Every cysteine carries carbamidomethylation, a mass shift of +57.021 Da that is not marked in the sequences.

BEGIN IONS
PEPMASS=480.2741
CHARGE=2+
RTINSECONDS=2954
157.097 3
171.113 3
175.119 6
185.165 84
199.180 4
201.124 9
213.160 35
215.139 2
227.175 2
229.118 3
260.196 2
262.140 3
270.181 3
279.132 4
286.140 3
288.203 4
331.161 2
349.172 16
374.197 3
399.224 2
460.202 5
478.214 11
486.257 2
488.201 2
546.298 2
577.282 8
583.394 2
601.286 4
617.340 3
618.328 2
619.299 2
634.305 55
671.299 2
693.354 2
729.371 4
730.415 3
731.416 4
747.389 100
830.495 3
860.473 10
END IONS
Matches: {"VIIGVESDK": "99%"}
Modified residues: none; Theoretical neutral mass: 958.5335 Da; Mass error: +0.1 ppm; Bond coverage: 7 of 8; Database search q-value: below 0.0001; Source protein: Phosphoribosylformylglycinamidine synthase subunit PurL (purL, O67691); Residues: 678-686; Organism: Aquifex aeolicus; Neutral mass: 958.534 Da; Stretches of unproven order: D8-K9
What each peak is:
- 747.389: y7
- 185.165: a2
- 634.305: y6
- 213.160: b2
- 349.172: y3
- 478.214: y4
- 860.473: y8
- 201.124: int(VE-CO)
- 577.282: y5
- 460.202: y4-H2O
- 199.180: int(II-CO)
- 729.371: y7-H2O
- 270.181: int(IGV)
- 171.113: int(IG)
- 229.118: int(VE)
- 374.197: y7²⁺
- 157.097: int(GV)
- 286.140: int(GVE)
- 262.140: y2
- 227.175: int(II)
- 399.224: int(IGVE)
- 331.161: y3-H2O

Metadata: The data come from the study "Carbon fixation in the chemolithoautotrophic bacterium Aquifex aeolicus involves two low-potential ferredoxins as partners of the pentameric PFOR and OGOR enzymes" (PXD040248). Sample organism: Aquifex aeolicus. Sample details: strain: VF5; material: cells; medium: SME mineral medium with thiosulfate under H2/CO2; time: late exponential phase; extract: total protein extract (5% SDS), S-Trap digestion. Enzyme: trypsin. Setup: Q Exactive, HCD.